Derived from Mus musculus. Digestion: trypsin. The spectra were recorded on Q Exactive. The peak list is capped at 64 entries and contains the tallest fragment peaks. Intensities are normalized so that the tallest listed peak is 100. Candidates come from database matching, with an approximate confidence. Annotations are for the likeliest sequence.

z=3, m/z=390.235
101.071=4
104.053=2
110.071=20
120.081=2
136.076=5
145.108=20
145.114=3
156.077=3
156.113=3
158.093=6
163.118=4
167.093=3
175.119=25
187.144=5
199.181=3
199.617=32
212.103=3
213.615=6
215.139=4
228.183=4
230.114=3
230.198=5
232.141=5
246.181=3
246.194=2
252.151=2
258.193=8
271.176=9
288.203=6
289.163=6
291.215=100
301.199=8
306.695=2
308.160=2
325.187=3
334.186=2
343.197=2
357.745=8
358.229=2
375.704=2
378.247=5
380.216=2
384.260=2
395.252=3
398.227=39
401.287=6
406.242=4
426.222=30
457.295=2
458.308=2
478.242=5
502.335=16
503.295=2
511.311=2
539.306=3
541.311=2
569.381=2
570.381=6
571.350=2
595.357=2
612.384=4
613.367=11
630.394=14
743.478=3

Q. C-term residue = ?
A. The residue is arginine (R).

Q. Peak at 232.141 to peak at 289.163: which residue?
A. The gap comes to 57.022. The residue that fits is glycine (G), residue mass 57.021.

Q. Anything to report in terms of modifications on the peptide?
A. Yes, it is modified: an iTRAQ 4-plex tag on the N-terminus.

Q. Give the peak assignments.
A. 101.07 (imm. Q); 110.07 (imm. H); 145.11 (whole tag); 158.09 (y1-NH3); 175.12 (y1); 187.14 (internal TL-CO); 212.10 (internal QT-H2O); 213.62 (b3²⁺); 215.14 (internal TL); 230.11 (internal QT); 232.14 (b1); 271.18 (y2-NH3); 288.20 (y2); 289.16 (b2); 306.70 (y5-H2O²⁺); 325.19 (internal IQT-H2O); 334.19 (b5²⁺); 343.20 (internal IQT); 375.70 (b6-H2O²⁺); 384.26 (y3-NH3); 398.23 (a3); 401.29 (y3); 426.22 (b3); 502.34 (y4); 511.31 (a4); 539.31 (b4); 612.38 (y5-H2O); 613.37 (y5-NH3); 630.39 (y5); 743.48 (y6)

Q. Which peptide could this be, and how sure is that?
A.
1) [iTRAQ4plex]-SGHIQTLLR [confident]